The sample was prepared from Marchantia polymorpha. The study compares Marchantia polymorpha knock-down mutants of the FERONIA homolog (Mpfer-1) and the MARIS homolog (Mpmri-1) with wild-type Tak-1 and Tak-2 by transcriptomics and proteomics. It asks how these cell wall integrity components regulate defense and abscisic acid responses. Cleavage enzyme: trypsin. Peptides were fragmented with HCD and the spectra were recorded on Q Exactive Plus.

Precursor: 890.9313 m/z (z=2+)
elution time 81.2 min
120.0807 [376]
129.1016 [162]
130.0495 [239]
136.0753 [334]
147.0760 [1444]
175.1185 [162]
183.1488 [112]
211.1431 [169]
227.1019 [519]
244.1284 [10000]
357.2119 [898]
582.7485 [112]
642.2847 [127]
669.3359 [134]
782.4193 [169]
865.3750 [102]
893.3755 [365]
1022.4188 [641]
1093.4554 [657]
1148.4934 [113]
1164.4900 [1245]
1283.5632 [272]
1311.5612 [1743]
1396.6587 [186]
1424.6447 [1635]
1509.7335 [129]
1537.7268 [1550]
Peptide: YYNSEVHEAAFILPQ - 99%
Modified residues: none; Calculated monoisotopic mass: 1779.8468 Da; Precursor error: +0.7 ppm; Matched intensity: 96%; Backbone bonds with an ion: 8 of 14; Measured neutral mass: 1779.848 Da; Termini: one end was not made by the enzyme
Assigned peaks:
mz,ion
120.0807,immonium F
130.0495,y1-NH3
136.0753,immonium Y
147.0760,y1
183.1488,int LP-CO
211.1431,int LP
227.1019,y2-NH3
244.1284,y2
357.2119,y3
582.7485,b10++
865.3750,a7
893.3755,b7
1022.4188,b8
1093.4554,b9
1164.4900,b10
1283.5632,a11
1311.5612,b11
1424.6447,b12
1509.7335,a13
1537.7268,b13